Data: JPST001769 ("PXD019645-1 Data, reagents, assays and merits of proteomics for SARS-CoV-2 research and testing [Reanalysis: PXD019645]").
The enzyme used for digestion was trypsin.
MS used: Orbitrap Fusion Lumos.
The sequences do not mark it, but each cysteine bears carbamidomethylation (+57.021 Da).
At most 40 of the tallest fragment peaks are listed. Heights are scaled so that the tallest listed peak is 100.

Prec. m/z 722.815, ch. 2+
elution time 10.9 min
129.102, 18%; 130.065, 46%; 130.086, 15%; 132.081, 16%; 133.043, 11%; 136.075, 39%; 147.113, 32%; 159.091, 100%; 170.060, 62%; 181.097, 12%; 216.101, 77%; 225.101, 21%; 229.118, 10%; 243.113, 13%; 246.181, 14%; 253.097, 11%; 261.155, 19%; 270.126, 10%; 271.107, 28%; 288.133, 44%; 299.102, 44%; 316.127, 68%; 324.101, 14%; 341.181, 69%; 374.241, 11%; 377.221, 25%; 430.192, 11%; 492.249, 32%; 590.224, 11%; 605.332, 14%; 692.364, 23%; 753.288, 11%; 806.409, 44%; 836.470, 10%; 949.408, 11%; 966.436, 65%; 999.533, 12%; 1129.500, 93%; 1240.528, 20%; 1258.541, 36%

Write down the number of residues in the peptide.
Its length is 11 residues.

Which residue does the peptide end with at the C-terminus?
Lysine, symbol K.

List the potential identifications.
WEYCNSLDMVK, 99%

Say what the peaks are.
129.102 y1-H2O; 130.086 y1-NH3; 133.043 immonium C(cam); 136.075 immonium Y; 147.113 y1; 159.091 immonium W; 229.118 int(LD); 246.181 y2; 288.133 a2; 316.127 b2; 324.101 int(YC); 377.221 y3; 430.192 int(NSLD); 492.249 y4; 605.332 y5; 692.364 y6; 806.409 y7; 949.408 y8-NH3; 966.436 y8; 1129.500 y9; 1240.528 y10-H2O; 1258.541 y10

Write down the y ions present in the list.
y1, y2, y3, y4, y5, y6, y7, y8, y9 and y10.

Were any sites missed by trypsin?
There are none.

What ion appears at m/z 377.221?
m/z 377.221 = y3; the last 3 residues (MVK), charge 1+.

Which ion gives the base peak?
Ion: immonium W. m/z: 159.091. Corresponds to the immonium ion of tryptophan.